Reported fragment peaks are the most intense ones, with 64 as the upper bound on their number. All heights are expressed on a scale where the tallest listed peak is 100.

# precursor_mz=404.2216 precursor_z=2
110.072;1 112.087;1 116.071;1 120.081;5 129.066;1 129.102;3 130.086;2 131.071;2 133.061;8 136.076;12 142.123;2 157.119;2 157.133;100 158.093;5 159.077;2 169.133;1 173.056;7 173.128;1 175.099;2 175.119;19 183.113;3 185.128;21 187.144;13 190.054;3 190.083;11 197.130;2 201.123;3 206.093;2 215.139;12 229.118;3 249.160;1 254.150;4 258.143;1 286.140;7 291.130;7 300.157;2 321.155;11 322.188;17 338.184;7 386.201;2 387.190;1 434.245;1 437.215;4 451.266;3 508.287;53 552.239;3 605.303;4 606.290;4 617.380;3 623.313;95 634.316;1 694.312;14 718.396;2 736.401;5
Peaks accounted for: 112.087 is immonium R-NH3, 136.076 is immonium Y, 157.133 is a2, 158.093 is y1-NH3, 173.056 is int(DG), 175.119 is y1, 185.128 is b2, 201.123 is int(LD-CO), 229.118 is int(LD), 286.140 is int(LDG), 300.157 is b3, 321.155 is y2-NH3, 338.184 is y2, 451.266 is y3, 508.287 is y4, 605.303 is y5-H2O, 606.290 is y5-NH3, 623.313 is y5, 736.401 is y6
Plausible peptides:
1. ALDGLYR, 99%
Modified residues: none
Elemental formula: C36H58N10O11
Mass error: -0.0 ppm
Matched intensity: 72%
From protein: Mitochondrial dicarboxylate carrier (SLC25A10, Q9UBX3)
Residues: 144-150
Neutral mass: 806.429 Da

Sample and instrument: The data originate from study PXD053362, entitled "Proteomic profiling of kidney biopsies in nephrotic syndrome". Material from Homo sapiens was analysed. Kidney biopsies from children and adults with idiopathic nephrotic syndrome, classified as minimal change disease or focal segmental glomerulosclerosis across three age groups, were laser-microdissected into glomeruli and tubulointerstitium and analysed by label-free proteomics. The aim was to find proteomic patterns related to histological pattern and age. The sample: material: laser-microdissected kidney biopsy tissue (FFPE); clinical group: idiopathic nephrotic syndrome. Protease used: trypsin. Acquired on Orbitrap Exploris 480 with HCD.